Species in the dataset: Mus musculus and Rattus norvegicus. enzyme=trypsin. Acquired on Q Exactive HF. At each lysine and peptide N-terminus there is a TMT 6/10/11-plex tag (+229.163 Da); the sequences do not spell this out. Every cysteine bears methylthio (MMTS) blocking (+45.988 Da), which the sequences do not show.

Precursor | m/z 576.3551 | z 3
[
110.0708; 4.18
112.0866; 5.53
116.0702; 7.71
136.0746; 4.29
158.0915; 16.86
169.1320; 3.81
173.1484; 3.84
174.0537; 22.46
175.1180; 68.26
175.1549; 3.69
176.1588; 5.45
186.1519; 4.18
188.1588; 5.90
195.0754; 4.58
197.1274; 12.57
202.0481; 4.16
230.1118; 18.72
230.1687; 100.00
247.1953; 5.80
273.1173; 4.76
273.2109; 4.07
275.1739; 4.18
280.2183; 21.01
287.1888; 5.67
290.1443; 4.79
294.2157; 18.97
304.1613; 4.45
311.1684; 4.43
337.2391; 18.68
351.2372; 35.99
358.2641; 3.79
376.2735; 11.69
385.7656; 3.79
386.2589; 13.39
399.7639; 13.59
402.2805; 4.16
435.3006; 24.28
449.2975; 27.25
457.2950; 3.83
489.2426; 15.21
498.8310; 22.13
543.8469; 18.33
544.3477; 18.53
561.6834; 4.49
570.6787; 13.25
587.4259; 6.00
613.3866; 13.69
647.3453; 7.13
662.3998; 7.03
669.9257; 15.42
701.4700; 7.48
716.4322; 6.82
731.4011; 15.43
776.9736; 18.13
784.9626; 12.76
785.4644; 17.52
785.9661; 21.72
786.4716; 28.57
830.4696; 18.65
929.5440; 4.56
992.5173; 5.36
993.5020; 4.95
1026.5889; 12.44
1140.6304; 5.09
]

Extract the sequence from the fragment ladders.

The neutral mass calculated from the precursor m/z 576.3551 and charge 3+ is 1726.043 Da.

y ladder, read from the C-terminal end, beginning with water plus a proton (19.018):
y1 175.1180: +156.1002 = R
y2 290.1443: +115.0263 = D
y(n) 731.4011: +441.2568 = a gap, not read here
y(n) 830.4696: +99.0685 = V
y(n) 929.5440: +99.0744 = V
y(n) 1026.5889: +97.0449 = P
y(n) 1140.6304: +114.0415 = N
From the end of the y ladder to the whole peptide (MH+): 586.42 = K(+229.16) with the terminal +229.16

b ladder (N-terminus first), start = proton (1.007):
b1 587.4259: +586.4186 = K(+229.16) with the terminal +229.16
b2 701.4700: +114.0441 = N

Putting the steps together: KNPVV[441.2568]DR. This is not a full sequence.

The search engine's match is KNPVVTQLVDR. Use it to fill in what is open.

Gap 441.2568 -> TQLV (441.259)
The peptide's calculated mass is 1726.051 Da.

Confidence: 99%
Fragment matches: 175.1180 y1 | 290.1443 y2 | 731.4011 y6 | 830.4696 y7 | 929.5440 y8 | 1026.5889 y9 | 1140.6304 y10 | 587.4259 b1 | 294.2157 b1++ | 701.4700 b2 | 351.2372 b2++ | 399.7639 b3++ | 449.2975 b4++ | 498.8310 b5++ | 613.3866 b7++ | 669.9257 b8++ | 776.9736 b10++ | 158.0915 y1-NH3 | 273.1173 y2-NH3 | 570.6787 parent-NH3+++ | 169.1320 internal PV-CO | 197.1274 internal PV | 230.1118 internal TQ | 311.1684 internal NPV | 112.0866 R-NH3 immonium | 230.1687 whole tag